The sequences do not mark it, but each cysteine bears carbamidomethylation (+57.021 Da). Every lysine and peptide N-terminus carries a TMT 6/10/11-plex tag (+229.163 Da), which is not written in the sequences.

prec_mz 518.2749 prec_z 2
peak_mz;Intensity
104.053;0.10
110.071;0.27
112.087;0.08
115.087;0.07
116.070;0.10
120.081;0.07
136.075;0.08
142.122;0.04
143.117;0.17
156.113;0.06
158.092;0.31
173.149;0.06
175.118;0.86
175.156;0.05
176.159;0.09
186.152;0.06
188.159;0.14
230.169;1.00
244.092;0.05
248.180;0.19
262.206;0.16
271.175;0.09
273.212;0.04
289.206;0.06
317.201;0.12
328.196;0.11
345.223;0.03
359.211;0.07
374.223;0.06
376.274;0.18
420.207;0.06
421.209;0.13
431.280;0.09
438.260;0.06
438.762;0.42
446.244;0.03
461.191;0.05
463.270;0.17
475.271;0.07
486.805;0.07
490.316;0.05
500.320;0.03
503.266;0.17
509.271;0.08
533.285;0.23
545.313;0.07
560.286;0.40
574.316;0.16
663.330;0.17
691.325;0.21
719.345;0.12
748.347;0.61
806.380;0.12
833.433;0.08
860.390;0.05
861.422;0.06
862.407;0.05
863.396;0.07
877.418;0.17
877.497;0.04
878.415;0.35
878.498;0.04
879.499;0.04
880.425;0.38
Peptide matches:
* SGEGMGIR (99%)
Calculated mass: 1034.5382 Da
Share of listed intensity explained: 52%
Fragment ions:
mz,ion
175.118,y1
345.223,y3
533.285,y5
719.345,y7
317.201,b1
374.223,b2
503.266,b3
560.286,b4
691.325,b5
748.347,b6
861.422,b7
158.092,y1-NH3
271.175,y2-NH3
328.196,y3-NH3
289.206,a1
475.271,a3
663.330,a5
833.433,a7
509.271,p-H2O^2+
244.092,internal-GEG
104.053,imm(M)
112.087,imm(R-NH3)
230.169,intact tag

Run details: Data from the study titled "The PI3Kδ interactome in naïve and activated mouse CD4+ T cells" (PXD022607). The biological source of the sample is Mus musculus. The sample: material: CD4+ T cell blasts; extract: streptavidin affinity purification; mixed: p110δ-AviTag vs control pull-down, unstimulated vs TCR-stimulated. Cleaved with trypsin. Measured on Q Exactive Plus (HCD).